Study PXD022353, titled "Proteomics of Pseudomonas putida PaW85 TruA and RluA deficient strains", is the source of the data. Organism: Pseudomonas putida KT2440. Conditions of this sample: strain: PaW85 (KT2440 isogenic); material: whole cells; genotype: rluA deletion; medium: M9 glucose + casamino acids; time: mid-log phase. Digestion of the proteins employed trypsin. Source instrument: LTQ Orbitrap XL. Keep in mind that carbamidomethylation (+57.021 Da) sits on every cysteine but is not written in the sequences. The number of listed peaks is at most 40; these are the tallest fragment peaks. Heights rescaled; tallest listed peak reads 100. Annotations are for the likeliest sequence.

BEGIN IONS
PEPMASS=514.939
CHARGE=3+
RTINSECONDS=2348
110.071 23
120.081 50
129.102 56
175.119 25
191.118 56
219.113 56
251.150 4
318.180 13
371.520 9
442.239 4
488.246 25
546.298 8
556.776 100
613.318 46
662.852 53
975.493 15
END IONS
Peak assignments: 110.071: immonium H; 120.081: immonium F; 175.119: y1; 191.118: a2; 219.113: b2; 251.150: internal-LH; 318.180: b3; 442.239: y11^3; 488.246: y8^2; 546.298: y4; 556.776: y9^2; 613.318: y10^2; 662.852: y11^2; 975.493: y8
Plausible peptides: {"AFVLHGEKDQKDR": "99%"}
Elemental formula: C67H107N21O21
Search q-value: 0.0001
From protein: ATP-dependent DEAD-box RNA helicase require for 50S ribosomal subunit biogenesis (srmB, Q88ED3)
Taxon: Pseudomonas putida
Measured neutral mass: 1541.795 Da
Order not shown by the fragments: A1-F2, G6-D9, Q10-D12